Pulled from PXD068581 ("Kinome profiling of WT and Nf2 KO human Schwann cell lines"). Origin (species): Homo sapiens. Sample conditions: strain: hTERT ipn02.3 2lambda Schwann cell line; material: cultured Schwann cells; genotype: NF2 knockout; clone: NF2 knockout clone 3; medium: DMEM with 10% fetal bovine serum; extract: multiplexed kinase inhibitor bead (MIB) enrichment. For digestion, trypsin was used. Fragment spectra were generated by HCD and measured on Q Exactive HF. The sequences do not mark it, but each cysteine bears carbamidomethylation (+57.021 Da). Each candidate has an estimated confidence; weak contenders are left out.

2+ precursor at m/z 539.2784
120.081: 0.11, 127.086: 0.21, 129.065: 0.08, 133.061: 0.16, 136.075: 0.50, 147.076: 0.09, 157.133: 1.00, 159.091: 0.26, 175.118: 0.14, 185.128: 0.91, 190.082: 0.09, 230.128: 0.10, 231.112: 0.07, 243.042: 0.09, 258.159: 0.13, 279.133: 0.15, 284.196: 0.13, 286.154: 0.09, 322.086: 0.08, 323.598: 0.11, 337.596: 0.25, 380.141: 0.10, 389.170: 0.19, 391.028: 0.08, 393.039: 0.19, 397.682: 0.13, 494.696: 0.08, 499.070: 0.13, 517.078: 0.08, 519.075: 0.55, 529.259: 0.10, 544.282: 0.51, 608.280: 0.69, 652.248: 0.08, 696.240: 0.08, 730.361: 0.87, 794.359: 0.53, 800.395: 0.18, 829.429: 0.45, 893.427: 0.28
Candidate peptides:
* AIVWGM[+15.9949]QTR	0.99
Modifications: oxidation on M6 | Cleavages seen: 4 of 8 | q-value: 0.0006 | Taxon: Homo sapiens | Order not shown by the fragments: A1-I2, G5-T8
Interpreted peaks:
120.081: 0.11 (unknown), 127.086: 0.21 (unknown), 129.065: 0.08 (unknown), 133.061: 0.16 (unknown), 136.075: 0.50 (unknown), 147.076: 0.09 (unknown), 157.133: 1.00 (a2), 159.091: 0.26 (immonium W), 175.118: 0.14 (y1), 185.128: 0.91 (b2), 190.082: 0.09 (unknown), 230.128: 0.10 (unknown), 231.112: 0.07 (unknown), 243.042: 0.09 (unknown), 258.159: 0.13 (VW-28 internal), 279.133: 0.15 (unknown), 284.196: 0.13 (b3), 286.154: 0.09 (VW internal), 322.086: 0.08 (unknown), 323.598: 0.11 (unknown), 337.596: 0.25 (unknown), 380.141: 0.10 (unknown), 389.170: 0.19 (y6-17^2+), 391.028: 0.08 (unknown), 393.039: 0.19 (unknown), 397.682: 0.13 (y6^2+), 494.696: 0.08 (unknown), 499.070: 0.13 (unknown), 517.078: 0.08 (unknown), 519.075: 0.55 (unknown), 529.259: 0.10 (unknown), 544.282: 0.51 (y5-64), 608.280: 0.69 (y5), 652.248: 0.08 (unknown), 696.240: 0.08 (unknown), 730.361: 0.87 (y6-64), 794.359: 0.53 (y6), 800.395: 0.18 (unknown), 829.429: 0.45 (y7-64), 893.427: 0.28 (y7)